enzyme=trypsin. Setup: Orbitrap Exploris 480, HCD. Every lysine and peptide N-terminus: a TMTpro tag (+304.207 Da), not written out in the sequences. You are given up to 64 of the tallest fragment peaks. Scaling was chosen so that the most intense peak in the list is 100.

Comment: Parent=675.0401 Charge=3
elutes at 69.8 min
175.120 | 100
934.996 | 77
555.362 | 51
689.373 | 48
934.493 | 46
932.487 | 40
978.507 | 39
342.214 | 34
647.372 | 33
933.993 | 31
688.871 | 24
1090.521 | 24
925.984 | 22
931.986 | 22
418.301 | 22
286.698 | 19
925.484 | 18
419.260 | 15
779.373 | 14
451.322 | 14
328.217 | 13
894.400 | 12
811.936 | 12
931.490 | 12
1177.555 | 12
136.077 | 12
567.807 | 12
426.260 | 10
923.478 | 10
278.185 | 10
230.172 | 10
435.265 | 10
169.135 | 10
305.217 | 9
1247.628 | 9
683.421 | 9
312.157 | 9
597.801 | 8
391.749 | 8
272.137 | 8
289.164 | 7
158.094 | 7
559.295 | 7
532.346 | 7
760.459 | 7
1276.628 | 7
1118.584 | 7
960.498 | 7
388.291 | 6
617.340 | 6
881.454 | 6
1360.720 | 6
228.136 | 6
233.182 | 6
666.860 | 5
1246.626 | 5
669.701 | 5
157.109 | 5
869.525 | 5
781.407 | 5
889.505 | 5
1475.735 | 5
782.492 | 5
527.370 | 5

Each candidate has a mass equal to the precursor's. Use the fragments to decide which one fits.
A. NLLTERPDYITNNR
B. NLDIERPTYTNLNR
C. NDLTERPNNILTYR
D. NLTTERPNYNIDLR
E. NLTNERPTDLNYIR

Option B, NLDIERPTYTNLNR. In terms of matched b and y ions, the counts are 5 for A, 12 for B, 4 for C, 3 for D and 3 for E.

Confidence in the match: 0.99
Matched peaks:
Y immonium	136.077
y1-H2O	157.109
y1-NH3	158.094
y1	175.120
y2-NH3	272.137
y2	289.164
whole tag	305.217
b1	419.260
b2	532.346
y9-NH3++	559.295
y9++	567.807
y5	617.340
b3	647.372
y11++	688.871
b4	760.459
y7	881.454
b5	889.505
y8-H2O	960.498
y8	978.507
y10-NH3	1246.626